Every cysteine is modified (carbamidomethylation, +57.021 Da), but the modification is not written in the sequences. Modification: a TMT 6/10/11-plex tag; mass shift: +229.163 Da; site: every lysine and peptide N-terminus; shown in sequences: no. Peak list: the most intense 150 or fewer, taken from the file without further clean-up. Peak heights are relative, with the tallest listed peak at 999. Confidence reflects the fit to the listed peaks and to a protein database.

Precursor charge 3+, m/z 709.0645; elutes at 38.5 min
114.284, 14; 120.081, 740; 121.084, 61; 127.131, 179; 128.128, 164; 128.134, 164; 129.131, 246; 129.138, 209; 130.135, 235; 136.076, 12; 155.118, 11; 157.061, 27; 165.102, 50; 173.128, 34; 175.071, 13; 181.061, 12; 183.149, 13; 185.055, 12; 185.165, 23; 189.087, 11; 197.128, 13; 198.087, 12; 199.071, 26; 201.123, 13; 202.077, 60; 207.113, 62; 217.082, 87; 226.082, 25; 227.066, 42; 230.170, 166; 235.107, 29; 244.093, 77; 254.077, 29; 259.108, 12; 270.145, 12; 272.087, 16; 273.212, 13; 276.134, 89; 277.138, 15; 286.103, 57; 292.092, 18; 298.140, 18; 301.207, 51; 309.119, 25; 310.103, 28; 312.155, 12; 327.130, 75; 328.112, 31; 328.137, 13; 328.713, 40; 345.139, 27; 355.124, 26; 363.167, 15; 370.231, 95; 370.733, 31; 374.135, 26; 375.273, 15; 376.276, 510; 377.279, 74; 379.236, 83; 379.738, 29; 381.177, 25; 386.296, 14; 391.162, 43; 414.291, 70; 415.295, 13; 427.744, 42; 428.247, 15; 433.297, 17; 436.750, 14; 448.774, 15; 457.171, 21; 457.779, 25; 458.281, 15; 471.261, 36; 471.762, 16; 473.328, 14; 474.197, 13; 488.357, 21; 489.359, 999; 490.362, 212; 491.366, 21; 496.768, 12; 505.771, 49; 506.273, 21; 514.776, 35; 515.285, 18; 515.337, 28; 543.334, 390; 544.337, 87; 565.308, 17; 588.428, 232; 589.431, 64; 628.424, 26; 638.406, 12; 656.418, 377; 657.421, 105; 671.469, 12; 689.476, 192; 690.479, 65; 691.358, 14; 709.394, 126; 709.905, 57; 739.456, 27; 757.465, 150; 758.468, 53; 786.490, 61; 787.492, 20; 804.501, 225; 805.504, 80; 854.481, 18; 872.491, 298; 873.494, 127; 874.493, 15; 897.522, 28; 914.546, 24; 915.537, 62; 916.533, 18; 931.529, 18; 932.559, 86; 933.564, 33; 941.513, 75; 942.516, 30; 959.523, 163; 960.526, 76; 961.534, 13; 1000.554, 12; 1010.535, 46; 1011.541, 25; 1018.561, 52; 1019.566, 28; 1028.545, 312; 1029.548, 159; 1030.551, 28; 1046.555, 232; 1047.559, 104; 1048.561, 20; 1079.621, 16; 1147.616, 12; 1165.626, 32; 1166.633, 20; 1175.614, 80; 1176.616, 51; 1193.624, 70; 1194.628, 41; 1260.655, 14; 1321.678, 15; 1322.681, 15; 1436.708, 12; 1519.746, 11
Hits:
  ALEITDSSFQDTVLK	0.99
Mods: only the fixed ones
Chemical formula: C89[13C]8H159N19[15N]2O31
Theoretical neutral mass: 2124.1720 Da
Error: -0.2 ppm
Bond coverage: 14 of 14
Stretches of unproven order: none
What each peak is: 120.081 [Imm-F]; 121.084 [Imm-F M+1]; 127.131 [tag reporter]; 128.128 [tag reporter]; 128.134 [tag reporter]; 129.131 [tag reporter]; 129.138 [tag reporter]; 130.135 [tag reporter]; 157.061 [int. SS-18]; 173.128 [int. TV-28]; 175.071 [int. SS]; 189.087 [int. TD-28]; 199.071 [int. TD-18]; 201.123 [int. TV]; 207.113 [int. SF-28]; 217.082 [int. TD]; 230.170 [whole tag]; 235.107 [int. SF]; 244.093 [int. QD]; 273.212 [a1]; 276.134 [int. FQ]; 277.138 [int. FQ M+1]; 301.207 [b1]; 327.130 [int. QDT-18]; 345.139 [int. QDT]; 363.167 [int. SFQ]; 376.276 [y1]; 377.279 [y1 M+1]; 386.296 [a2]; 391.162 [int. FQD]; 414.291 [b2]; 415.295 [b2 M+1]; 457.779 [y6-18^2]; 458.281 [y6-18^2 M+1]; 489.359 [y2]; 490.362 [y2 M+1]; 491.366 [y2 M+2]; 515.337 [a3]; 543.334 [b3]; 544.337 [b3 M+1]; 588.428 [y3]; 589.431 [y3 M+1]; 628.424 [a4]; 638.406 [b4-18]; 656.418 [b4]; 657.421 [b4 M+1]; 671.469 [y4-18]; 689.476 [y4]; 690.479 [y4 M+1]; 739.456 [b5-18]; 757.465 [b5]; 758.468 [b5 M+1]; 786.490 [y5-18]; 787.492 [y5-18 M+1]; 804.501 [y5]; 805.504 [y5 M+1]; 854.481 [b6-18]; 872.491 [b6]; 873.494 [b6 M+1]; 874.493 [b6 M+2]; 914.546 [y6-18]; 915.537 [y6-17]; 916.533 [y6-17 M+1]; 931.529 [a7]; 932.559 [y6]; 933.564 [y6 M+1]; 941.513 [b7-18]; 942.516 [b7-18 M+1]; 959.523 [b7]; 960.526 [b7 M+1]; 961.534 [b7 M+2]; 1018.561 [a8]; 1019.566 [a8 M+1]; 1028.545 [b8-18]; 1029.548 [b8-18 M+1]; 1030.551 [b8-18 M+2]; 1046.555 [b8]; 1047.559 [b8 M+1]; 1048.561 [b8 M+2]; 1079.621 [y7]; 1165.626 [a9]; 1166.633 [a9 M+1]; 1175.614 [b9-18]; 1176.616 [b9-18 M+1]; 1193.624 [b9]; 1194.628 [b9 M+1]; 1321.678 [b10]; 1322.681 [b10 M+1]; 1436.708 [b11]; 1519.746 [b12-18]

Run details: The sample material stems from Chryseobacterium sp. P567. Sample details: strain: WX1; material: cells; time: 24 h; medium: doxycycline degradation medium. The proteins were cleaved with trypsin. Data were collected with HCD fragmentation on Orbitrap Exploris 480.